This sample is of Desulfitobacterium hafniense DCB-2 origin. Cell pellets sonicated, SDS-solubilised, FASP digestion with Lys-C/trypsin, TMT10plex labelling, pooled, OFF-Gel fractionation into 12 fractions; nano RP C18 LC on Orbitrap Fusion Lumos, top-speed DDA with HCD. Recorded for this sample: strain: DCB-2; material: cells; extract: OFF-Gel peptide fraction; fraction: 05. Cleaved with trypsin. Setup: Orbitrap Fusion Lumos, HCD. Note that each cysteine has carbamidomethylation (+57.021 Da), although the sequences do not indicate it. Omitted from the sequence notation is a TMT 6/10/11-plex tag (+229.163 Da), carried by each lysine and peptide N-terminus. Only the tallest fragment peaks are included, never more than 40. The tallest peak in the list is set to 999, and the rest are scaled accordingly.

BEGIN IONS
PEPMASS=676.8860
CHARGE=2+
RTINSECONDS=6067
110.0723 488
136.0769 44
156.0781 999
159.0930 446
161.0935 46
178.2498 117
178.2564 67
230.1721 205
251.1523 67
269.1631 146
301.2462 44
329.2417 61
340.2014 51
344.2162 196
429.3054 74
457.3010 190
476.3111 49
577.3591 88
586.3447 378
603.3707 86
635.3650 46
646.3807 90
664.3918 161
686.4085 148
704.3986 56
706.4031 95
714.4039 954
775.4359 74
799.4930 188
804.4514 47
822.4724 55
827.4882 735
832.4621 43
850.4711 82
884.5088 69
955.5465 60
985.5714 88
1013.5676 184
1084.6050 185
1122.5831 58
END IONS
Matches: {"NIEQIWALH": "99%"}
PTMs: only the fixed ones
Precursor error: +9.1 ppm
Explained intensity: 79%
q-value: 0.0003
Protein's organism: Desulfitobacterium hafniense
Measured neutral mass: 1351.757 Da
Order not fixed by the main ion series: none
Fragment matches: immonium H = 110.0723 | y1 = 156.0781 | immonium W = 159.0930 | intact tag = 230.1721 | y2-H2O = 251.1523 | y2 = 269.1631 | y3 = 340.2014 | b1 = 344.2162 | a2 = 429.3054 | b2 = 457.3010 | b3 = 586.3447 | a4 = 686.4085 | b4 = 714.4039 | a5 = 799.4930 | b5 = 827.4882 | a6 = 985.5714 | b6 = 1013.5676 | b7 = 1084.6050